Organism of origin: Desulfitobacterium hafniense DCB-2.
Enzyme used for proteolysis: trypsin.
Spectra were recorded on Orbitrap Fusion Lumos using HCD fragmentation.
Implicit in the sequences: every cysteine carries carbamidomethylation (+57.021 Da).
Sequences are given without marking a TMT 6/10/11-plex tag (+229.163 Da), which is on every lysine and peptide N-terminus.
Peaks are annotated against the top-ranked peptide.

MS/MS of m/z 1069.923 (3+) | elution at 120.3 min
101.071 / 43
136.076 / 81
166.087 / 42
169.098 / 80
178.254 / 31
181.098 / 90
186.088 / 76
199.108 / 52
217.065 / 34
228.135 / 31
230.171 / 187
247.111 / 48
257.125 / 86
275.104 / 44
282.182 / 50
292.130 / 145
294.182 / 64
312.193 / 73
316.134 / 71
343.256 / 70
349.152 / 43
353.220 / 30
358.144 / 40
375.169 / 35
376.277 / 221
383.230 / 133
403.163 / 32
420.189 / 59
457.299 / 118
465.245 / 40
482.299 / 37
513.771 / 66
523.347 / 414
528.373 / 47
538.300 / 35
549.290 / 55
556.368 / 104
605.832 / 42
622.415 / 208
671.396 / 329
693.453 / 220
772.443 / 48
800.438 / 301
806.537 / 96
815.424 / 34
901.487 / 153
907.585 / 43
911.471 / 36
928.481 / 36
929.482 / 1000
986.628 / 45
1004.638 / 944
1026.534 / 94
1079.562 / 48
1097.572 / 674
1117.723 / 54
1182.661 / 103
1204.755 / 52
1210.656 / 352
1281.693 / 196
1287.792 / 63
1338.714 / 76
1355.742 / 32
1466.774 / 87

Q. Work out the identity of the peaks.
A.
imm(Q)	101.07
imm(Y)	136.08
internal-PA	169.10
internal-PT-H2O	181.10
internal-GQ	186.09
internal-PT	199.11
internal-QV	228.14
intact tag	230.17
internal-VM[+15.9949]	247.11
internal-AGQ	257.13
internal-PAI	282.18
internal-QY	292.13
internal-IPT-H2O	294.18
internal-IPT	312.19
b1+	343.26
internal-GQY	349.15
internal-PAIA	353.22
internal-QVM[+15.9949]	375.17
y1+	376.28
internal-PTLA	383.23
internal-QYQ	420.19
b2+	457.30
internal-PTLAV	482.30
y2+	523.35
a3+	528.37
internal-PAIAGQ	538.30
b3+	556.37
y3+	622.42
b4+	671.40
y4+	693.45
a5+	772.44
b5+	800.44
y5+	806.54
a6+	901.49
y6+	907.59
b6-H2O+	911.47
b6+	929.48
y7-H2O+	986.63
y7+	1004.64
b7+	1026.53
b8-H2O+	1079.56
b8+	1097.57
y8+	1117.72
a9+	1182.66
y9+	1204.76
b9+	1210.66
b10+	1281.69
y10-CH4SO+	1287.79
b11+	1338.71
b12+	1466.77

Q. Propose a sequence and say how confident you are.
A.
* LNVDEEPAIAGQYQVM[+15.9949]SIPTLAVFK (very high)

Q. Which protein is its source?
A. Thioredoxin (Dhaf_3584, B8FQR4), residues 60 to 84.

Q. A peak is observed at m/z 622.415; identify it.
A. m/z 622.415 is y3+: the last 3 residues (VFK), charge 1+.

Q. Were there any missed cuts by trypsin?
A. Zero missed sites.

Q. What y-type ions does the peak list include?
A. y1, y2, y3, y4, y5, y6, y7, y8 and y9.